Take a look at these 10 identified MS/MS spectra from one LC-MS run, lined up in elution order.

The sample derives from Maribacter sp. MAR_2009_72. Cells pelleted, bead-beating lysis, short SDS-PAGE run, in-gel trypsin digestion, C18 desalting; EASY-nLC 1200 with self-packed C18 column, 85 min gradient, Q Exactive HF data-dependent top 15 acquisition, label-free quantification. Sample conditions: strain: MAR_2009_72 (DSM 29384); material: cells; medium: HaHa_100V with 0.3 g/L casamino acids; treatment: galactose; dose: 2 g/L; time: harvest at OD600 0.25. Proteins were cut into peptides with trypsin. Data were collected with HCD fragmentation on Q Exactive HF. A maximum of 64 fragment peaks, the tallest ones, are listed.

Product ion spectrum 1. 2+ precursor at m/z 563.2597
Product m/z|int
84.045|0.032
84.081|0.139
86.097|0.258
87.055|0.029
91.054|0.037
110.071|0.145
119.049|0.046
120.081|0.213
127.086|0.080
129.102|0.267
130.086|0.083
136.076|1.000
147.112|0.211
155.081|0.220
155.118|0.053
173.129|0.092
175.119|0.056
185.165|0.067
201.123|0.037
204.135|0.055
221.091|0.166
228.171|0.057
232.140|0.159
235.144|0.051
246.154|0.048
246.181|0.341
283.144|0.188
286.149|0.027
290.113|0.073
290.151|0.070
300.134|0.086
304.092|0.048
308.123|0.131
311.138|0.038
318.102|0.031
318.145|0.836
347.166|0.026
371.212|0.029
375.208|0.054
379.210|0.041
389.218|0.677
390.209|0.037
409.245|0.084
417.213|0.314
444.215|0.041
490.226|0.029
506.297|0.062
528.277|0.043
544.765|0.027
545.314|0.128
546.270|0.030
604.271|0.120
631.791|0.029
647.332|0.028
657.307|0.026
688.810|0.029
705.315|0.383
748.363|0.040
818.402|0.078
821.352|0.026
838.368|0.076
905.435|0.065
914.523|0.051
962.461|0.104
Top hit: YGSITNE(me)DGR (confidence 0.90)
Mass error: -4.4 ppm; Neutral mass: 1124.505 Da
Peak assignments: 175.119 y1; 232.140 y2; 347.166 y3; 490.226 y4; 604.271 y5; 705.315 y6; 818.402 y7; 905.435 y8; 962.461 y9; 221.091 b2; 308.123 b3; 444.215 y8-18^2+; 290.113 b3-18; 86.097 Imm-L/I; 87.055 Imm-N; 136.076 Imm-Y

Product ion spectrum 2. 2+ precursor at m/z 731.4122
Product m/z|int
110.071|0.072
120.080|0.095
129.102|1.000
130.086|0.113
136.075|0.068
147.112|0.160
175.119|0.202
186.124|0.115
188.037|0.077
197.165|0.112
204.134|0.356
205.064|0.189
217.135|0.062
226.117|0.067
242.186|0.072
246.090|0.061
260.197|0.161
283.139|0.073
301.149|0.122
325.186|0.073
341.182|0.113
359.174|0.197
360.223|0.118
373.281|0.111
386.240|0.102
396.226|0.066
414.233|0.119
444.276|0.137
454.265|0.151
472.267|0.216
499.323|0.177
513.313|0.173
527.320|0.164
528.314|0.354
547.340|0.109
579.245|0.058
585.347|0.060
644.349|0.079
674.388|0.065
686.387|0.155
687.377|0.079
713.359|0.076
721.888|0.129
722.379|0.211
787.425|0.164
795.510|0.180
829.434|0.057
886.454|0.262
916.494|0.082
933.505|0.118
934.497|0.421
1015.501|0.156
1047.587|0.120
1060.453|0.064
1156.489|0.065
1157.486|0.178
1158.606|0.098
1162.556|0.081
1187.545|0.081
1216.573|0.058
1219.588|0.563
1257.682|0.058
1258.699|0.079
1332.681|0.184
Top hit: KGDIIFTGTPAGVGK via the M+1 peak (confidence 0.99)
Neutral mass: 1460.810 Da (M+1 peak)
Peak assignments: 147.112 y1; 204.134 y2; 360.223 y4; 528.314 y6; 686.387 y8; 787.425 y9; 934.497 y10; 1047.587 y11; 186.124 b2; 301.149 b3; 414.233 b4; 527.320 b5; 674.388 b6; 933.505 b9; 1158.606 b12; 1257.682 b13; 129.102 y1-18; 130.086 y1-17; 283.139 b3-18; 396.226 b4-18; 386.240 a4; 499.323 a5; 226.117 internal PAG; 325.186 internal PAGV; 120.080 Imm-F

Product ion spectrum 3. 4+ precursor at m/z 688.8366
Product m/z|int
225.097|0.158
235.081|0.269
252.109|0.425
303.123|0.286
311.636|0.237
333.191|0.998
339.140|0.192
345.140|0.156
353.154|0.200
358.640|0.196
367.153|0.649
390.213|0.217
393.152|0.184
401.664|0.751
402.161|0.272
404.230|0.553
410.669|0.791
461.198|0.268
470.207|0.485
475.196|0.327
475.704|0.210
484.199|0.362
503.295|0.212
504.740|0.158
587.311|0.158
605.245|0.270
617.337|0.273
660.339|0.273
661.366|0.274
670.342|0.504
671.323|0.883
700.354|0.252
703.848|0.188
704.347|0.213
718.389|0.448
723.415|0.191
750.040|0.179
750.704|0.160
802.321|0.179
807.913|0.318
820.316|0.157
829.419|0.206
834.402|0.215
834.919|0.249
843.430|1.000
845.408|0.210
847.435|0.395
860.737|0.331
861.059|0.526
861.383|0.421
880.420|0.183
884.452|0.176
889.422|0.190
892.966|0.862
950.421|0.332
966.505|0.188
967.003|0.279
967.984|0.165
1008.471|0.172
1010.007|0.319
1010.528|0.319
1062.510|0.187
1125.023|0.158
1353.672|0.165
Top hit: NHSHEQSFVALRPADSQETNVAWK via the M+1 peak (confidence 0.99)
Neutral mass: 2751.317 Da (M+1 peak)
Peak assignments: 333.191 y2; 404.230 y3; 503.295 y4; 617.337 y5; 718.389 y6; 847.435 y7; 1062.510 y9; 807.913 y14^2+; 843.430 y15^2+; 892.966 y16^2+; 966.505 y17^2+; 1010.007 y18^2+; 252.109 b2; 339.140 b3; 605.245 b5; 303.123 b5^2+; 367.153 b6^2+; 410.669 b7^2+; 484.199 b8^2+; 703.848 b12^2+; 845.408 b15^2+; 1125.023 b20^2+; 829.419 y7-18; 834.919 y15-17^2+; 884.452 y16-17^2+; 235.081 b2-17; 358.640 b6-17^2+; 802.321 b7-18; 401.664 b7-18^2+; 402.161 b7-17^2+; 475.196 b8-18^2+; 880.420 b16-17^2+; 1008.471 b18-18^2+; 225.097 internal HS; 345.140 internal EQS; 704.347 b12^2+ isotope; 967.003 y17^2+ isotope

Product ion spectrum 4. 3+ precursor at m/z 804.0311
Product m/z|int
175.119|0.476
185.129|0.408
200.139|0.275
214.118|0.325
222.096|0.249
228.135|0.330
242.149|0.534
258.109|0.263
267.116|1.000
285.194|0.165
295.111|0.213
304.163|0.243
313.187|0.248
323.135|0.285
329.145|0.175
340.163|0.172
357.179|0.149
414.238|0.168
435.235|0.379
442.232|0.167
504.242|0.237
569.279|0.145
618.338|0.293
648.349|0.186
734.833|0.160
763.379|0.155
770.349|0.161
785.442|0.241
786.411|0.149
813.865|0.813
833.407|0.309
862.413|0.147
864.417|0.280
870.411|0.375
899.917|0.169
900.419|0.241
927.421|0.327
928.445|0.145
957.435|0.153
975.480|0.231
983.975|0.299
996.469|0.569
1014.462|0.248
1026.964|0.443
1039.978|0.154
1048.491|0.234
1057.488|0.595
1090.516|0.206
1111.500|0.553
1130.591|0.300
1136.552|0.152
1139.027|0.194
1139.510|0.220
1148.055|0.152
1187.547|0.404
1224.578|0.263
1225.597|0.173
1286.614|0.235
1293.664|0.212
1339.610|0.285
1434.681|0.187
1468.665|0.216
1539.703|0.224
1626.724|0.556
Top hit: MYSLDNSYSKEDLEDWEKR via the M+2 peak (confidence 0.99)
Neutral mass: 2409.071 Da (M+2 peak)
Peak assignments: 175.119 y1; 618.338 y4; 862.413 y6; 975.480 y7; 1090.516 y8; 1434.681 y11; 899.917 y14^2+; 957.435 y15^2+; 1057.488 y17^2+; 1139.027 y18^2+; 295.111 b2; 414.238 y3-18; 1048.491 y17-18^2+; 267.116 a2; 900.419 y14^2+ isotope

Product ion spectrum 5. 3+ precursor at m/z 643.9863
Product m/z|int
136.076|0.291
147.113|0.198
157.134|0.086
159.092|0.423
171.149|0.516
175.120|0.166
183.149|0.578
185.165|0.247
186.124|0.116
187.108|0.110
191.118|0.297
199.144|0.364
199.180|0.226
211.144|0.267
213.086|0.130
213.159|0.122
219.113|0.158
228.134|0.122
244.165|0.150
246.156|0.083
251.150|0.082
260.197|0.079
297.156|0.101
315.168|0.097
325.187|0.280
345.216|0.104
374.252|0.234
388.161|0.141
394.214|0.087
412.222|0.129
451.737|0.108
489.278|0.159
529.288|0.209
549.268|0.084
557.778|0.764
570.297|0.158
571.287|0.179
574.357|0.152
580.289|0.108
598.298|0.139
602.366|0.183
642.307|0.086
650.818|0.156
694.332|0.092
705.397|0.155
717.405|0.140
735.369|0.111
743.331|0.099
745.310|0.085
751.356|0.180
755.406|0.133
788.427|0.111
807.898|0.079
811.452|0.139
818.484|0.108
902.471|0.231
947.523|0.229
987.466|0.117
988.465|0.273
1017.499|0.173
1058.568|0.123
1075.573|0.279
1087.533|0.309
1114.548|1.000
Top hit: FAPLNSWPDNAN(deam)LDKAR (confidence 0.95)
Mass error: -0.5 ppm; Neutral mass: 1928.937 Da
Peak assignments: 175.120 y1; 246.156 y2; 374.252 y3; 489.278 y4; 602.366 y5; 788.427 y7; 902.471 y8; 451.737 y8^2+; 1017.499 y9; 1114.548 y10; 557.778 y10^2+; 650.818 y11^2+; 694.332 y12^2+; 751.356 y13^2+; 807.898 y14^2+; 571.287 y15^3+; 219.113 b2; 549.268 y10-17^2+; 642.307 y11-17^2+; 191.118 a2; 297.156 internal LNS-18; 315.168 internal LNS; 325.187 internal PLN; 388.161 internal NSW; 412.222 internal PLNS; 598.298 internal PLNSW; 159.092 Imm-W

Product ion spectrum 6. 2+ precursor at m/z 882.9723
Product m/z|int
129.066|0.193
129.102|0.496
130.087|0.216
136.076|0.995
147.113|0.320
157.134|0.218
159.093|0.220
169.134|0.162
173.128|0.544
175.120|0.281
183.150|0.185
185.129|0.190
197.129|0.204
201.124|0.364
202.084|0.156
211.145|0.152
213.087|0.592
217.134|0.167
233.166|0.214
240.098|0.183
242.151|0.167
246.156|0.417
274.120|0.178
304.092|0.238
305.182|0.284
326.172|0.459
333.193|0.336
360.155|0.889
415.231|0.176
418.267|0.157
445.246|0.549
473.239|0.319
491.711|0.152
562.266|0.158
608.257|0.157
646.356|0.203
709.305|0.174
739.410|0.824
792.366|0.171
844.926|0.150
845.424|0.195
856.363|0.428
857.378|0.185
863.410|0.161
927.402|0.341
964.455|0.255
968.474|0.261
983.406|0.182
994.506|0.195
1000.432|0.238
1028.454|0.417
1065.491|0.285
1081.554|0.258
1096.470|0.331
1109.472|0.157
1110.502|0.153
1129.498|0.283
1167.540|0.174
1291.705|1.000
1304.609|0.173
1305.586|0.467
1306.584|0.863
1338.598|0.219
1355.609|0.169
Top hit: FPDLPLINDPSHITGK via the M+1 peak (confidence 0.99)
Neutral mass: 1763.930 Da (M+1 peak)
Peak assignments: 147.113 y1; 305.182 y3; 418.267 y4; 739.410 y7; 968.474 y9; 1081.554 y10; 1291.705 y12; 646.356 y12^2+; 360.155 b3; 473.239 b4; 129.102 y1-18; 130.087 y1-17; 217.134 a2; 445.246 a4; 326.172 internal PDL

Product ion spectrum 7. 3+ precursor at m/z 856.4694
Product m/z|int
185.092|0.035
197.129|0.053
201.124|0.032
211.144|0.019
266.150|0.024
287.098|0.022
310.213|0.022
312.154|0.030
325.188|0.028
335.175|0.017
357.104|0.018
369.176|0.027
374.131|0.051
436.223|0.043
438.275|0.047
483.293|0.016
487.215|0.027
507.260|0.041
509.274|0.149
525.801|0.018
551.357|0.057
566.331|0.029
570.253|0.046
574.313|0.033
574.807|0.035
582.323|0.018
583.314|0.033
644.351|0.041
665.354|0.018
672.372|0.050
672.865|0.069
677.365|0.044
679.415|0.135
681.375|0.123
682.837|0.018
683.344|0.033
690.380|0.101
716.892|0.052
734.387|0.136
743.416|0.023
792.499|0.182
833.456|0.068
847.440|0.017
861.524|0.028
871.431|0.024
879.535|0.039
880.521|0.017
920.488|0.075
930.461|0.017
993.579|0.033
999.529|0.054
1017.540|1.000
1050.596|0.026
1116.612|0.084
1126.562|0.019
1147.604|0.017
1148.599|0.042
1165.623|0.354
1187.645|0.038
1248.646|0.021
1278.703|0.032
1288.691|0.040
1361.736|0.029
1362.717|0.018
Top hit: LPVQLQISNGDITAVPSVGGLATGMK via the M+1 peak (confidence 0.98)
Neutral mass: 2566.386 Da (M+1 peak)
Peak assignments: 335.175 y3; 436.223 y4; 507.260 y5; 677.365 y7; 734.387 y8; 833.456 y9; 920.488 y10; 1017.540 y11; 509.274 y11^2+; 1116.612 y12; 1187.645 y13; 1288.691 y14; 211.144 b2; 310.213 b3; 438.275 b4; 551.357 b5; 679.415 b6; 792.499 b7; 879.535 b8; 993.579 b9; 1050.596 b10; 1165.623 b11; 1278.703 b12; 999.529 y11-18; 861.524 b8-18; 1147.604 b11-18; 1148.599 b11-17; 1361.736 b13-18; 1362.717 b13-17; 185.092 internal PS; 197.129 internal PV; 201.124 internal IS; 287.098 internal NGD; 325.188 internal PVQ; 374.131 internal SNGD; 483.293 internal QLQI; 566.331 internal PVQLQ

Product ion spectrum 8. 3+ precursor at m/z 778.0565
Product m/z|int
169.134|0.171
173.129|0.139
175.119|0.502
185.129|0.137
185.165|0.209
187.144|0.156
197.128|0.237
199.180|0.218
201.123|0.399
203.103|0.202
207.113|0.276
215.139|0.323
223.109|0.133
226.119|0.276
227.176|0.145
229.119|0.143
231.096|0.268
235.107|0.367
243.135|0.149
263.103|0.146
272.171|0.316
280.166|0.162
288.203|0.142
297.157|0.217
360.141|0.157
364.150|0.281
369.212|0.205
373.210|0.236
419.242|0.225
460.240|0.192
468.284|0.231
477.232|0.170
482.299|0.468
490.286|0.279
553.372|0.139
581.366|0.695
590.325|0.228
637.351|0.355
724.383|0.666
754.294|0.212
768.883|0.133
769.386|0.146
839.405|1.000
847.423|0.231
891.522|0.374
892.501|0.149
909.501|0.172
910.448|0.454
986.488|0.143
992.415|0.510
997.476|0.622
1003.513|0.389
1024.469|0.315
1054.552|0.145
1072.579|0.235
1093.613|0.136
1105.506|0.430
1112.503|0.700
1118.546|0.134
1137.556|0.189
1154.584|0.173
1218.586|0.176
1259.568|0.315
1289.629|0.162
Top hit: VPVTALPGSSYFDSADSFAMIR via the M+1 peak (confidence 0.90)
Neutral mass: 2331.148 Da (M+1 peak)
Peak assignments: 175.119 y1; 288.203 y2; 419.242 y3; 490.286 y4; 637.351 y5; 724.383 y6; 839.405 y7; 910.448 y8; 997.476 y9; 1112.503 y10; 1259.568 y11; 197.128 b2; 468.284 b5; 581.366 b6; 909.501 b10; 1072.579 b11; 1054.552 b11-18; 169.134 a2; 553.372 a6; 173.129 internal VT-28; 185.129 internal AL; 201.123 internal VT; 207.113 internal SF-28; 235.107 internal SF; 263.103 internal FD; 369.212 internal PVTA; 482.299 internal PVTAL

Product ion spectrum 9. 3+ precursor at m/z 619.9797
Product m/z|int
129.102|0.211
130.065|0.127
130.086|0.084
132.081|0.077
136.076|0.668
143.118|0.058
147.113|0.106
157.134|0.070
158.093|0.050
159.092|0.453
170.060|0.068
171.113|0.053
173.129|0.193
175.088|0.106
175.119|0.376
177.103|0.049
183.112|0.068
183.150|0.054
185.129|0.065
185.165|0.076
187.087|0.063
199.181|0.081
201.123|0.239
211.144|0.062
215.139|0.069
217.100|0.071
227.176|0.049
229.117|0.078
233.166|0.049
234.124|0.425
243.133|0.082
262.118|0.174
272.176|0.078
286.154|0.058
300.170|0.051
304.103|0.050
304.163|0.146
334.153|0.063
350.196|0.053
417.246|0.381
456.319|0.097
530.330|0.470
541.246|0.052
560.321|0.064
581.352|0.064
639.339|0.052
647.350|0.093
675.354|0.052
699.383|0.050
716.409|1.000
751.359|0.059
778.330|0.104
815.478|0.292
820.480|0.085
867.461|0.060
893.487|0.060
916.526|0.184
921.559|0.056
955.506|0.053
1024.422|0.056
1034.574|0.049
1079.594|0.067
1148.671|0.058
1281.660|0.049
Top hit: NFGGSLSDYTVWLLER via the M+1 peak (confidence 0.99)
Neutral mass: 1856.917 Da (M+1 peak)
Peak assignments: 175.119 y1; 304.163 y2; 417.246 y3; 530.330 y4; 716.409 y5; 815.478 y6; 916.526 y7; 1079.594 y8; 1281.660 y10; 262.118 b2; 778.330 b8; 158.093 y1-17; 286.154 y2-18; 699.383 y5-17; 350.196 y5-17^2+; 234.124 a2; 173.129 internal SL-28; 183.112 internal SL-18; 199.181 internal LL-28; 201.123 internal SL; 215.139 internal LE-28; 227.176 internal LL; 243.133 internal LE; 272.176 internal WL-28; 300.170 internal WL; 136.076 Imm-Y; 159.092 Imm-W

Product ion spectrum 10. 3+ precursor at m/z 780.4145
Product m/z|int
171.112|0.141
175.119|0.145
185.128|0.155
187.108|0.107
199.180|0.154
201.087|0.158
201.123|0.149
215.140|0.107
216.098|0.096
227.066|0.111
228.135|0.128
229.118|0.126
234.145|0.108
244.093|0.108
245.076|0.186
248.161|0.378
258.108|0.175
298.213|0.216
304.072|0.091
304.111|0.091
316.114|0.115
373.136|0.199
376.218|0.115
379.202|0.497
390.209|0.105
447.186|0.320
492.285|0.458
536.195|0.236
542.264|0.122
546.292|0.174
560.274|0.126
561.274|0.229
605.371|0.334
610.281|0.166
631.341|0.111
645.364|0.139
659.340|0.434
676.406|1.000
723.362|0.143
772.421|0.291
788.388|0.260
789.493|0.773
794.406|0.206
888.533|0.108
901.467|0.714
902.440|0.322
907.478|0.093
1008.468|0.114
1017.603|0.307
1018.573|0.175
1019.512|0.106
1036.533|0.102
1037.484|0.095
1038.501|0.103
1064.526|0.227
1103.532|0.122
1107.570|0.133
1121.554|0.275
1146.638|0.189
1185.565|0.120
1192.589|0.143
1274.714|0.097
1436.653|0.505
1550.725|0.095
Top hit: LPAYDVLEYGAEDLIALLMTK via the M+1 peak (confidence 0.98)
Neutral mass: 2338.222 Da (M+1 peak)
Peak assignments: 248.161 y2; 379.202 y3; 492.285 y4; 605.371 y5; 676.406 y6; 789.493 y7; 1017.603 y9; 1146.638 y10; 1274.714 y12; 560.274 b5; 659.340 b6; 772.421 b7; 901.467 b8; 1064.526 b9; 1121.554 b10; 1192.589 b11; 1436.653 b13; 542.264 b5-18; 1103.532 b10-18; 631.341 a6; 1036.533 a9; 185.128 internal IA; 201.087 internal AE; 201.123 internal DL-28; 227.066 internal ED-18; 229.118 internal DL; 245.076 internal ED; 258.108 internal GAE; 298.213 internal LIA; 316.114 internal AED; 373.136 internal GAED; 447.186 internal PAYD; 561.274 b5 isotope